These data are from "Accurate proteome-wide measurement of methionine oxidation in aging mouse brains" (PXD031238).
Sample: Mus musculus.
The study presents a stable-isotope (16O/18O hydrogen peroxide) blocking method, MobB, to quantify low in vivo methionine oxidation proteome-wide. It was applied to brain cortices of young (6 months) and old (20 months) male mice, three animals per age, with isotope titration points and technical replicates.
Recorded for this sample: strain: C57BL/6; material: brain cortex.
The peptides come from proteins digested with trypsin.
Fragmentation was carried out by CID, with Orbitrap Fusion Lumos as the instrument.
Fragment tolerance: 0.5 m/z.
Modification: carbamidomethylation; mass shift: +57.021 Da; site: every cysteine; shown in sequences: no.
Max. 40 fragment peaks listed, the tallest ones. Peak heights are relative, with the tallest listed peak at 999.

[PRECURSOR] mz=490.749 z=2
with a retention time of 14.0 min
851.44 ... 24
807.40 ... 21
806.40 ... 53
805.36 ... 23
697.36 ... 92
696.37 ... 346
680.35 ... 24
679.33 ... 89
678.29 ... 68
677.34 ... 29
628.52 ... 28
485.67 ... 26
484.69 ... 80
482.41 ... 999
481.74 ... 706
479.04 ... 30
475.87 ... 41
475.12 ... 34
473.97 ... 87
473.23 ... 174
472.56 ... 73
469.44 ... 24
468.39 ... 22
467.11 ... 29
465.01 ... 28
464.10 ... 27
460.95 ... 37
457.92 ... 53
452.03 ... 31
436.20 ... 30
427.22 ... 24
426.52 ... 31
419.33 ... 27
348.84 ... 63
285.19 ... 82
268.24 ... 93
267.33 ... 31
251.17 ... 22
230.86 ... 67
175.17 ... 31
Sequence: QRPYSSSR (98%)
Calculated mass: 979.4835 Da | Share of listed intensity explained: 45% | Bond coverage: 3 of 7 | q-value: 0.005 | Organism: Mus musculus
Peak labels:
ion	m/z
y_1+ +R	175.17
y_4+ +SSS	436.20
y_6+ +PY	696.37
y_6++	348.84
b_2+ +QR	285.19
b_7+	806.40
y_6-H2O+	678.29
y_6-NH3+	679.33
b_2-NH3+	268.24
precursor-H2O++	481.74
y_6-NH3+ iso1	680.35
y_6+ iso1	697.36
b_7+ iso1	807.40